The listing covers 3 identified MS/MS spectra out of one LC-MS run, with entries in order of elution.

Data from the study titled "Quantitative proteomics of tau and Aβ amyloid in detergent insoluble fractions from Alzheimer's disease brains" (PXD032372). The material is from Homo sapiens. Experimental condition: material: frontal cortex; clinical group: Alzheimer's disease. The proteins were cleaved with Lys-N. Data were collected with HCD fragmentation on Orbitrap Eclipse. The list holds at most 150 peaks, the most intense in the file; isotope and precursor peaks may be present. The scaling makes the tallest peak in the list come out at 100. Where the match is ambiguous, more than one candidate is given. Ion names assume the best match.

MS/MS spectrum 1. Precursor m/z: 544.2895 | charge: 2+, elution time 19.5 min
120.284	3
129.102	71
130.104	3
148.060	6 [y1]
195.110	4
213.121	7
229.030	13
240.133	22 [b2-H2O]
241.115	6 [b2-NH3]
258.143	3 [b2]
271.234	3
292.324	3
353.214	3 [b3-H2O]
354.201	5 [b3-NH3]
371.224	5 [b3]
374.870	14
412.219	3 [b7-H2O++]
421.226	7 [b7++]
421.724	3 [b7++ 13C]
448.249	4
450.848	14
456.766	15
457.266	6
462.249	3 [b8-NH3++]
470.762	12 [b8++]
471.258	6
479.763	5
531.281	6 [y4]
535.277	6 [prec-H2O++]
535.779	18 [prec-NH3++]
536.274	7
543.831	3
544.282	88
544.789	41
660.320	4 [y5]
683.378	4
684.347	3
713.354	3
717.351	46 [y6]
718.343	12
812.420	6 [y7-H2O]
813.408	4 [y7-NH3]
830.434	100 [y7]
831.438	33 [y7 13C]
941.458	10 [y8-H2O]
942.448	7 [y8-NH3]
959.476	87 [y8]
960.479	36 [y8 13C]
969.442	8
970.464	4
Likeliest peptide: KELGERQVE (prob. 0.99)
Mods: none
Elemental formula: C45H78N14O17
Theoretical neutral mass: 1086.5669 Da
Precursor mass error: -2.3 ppm
Taxon: Homo sapiens
Order taken from the database: R6-Q7

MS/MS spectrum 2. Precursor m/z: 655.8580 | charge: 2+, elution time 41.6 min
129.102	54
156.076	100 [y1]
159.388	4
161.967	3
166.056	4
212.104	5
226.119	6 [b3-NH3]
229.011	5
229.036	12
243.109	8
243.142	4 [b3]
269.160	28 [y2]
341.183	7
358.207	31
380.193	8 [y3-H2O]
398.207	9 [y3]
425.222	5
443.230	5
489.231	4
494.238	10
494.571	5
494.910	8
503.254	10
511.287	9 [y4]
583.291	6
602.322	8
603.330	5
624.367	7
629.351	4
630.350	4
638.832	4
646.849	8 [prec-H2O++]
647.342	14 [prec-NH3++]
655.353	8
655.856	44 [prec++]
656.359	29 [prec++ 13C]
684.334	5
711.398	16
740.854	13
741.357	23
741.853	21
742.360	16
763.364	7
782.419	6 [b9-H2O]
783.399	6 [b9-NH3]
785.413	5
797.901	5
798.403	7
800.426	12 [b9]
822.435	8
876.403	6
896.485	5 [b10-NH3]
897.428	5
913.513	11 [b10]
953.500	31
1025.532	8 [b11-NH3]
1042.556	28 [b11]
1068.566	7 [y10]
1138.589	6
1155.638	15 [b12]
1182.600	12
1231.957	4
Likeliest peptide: GKGLSVGSNLELH (prob. 0.90)
Mods: none
Elemental formula: C56H95N17O19
Theoretical neutral mass: 1309.6990 Da
Precursor mass error: +1.9 ppm
Order taken from the database: G1-G3, L4-N9

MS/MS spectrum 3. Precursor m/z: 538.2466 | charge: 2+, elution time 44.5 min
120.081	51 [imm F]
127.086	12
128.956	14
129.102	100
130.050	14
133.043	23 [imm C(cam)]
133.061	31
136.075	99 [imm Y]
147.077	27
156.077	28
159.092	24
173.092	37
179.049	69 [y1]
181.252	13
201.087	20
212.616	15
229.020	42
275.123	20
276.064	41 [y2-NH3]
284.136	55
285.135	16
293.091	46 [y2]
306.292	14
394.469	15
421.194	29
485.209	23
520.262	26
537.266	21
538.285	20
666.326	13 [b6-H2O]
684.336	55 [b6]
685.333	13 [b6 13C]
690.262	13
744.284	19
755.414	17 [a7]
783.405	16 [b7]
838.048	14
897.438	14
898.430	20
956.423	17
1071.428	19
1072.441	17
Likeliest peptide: KTGYSFVNC[+57.0215] (prob. 0.90)
Mods: carbamidomethylation on C9
Elemental formula: C47H70N12O15S
Theoretical neutral mass: 1074.4804 Da
Precursor mass error: -1.7 ppm
Taxon: Homo sapiens
Order taken from the database: K1-F6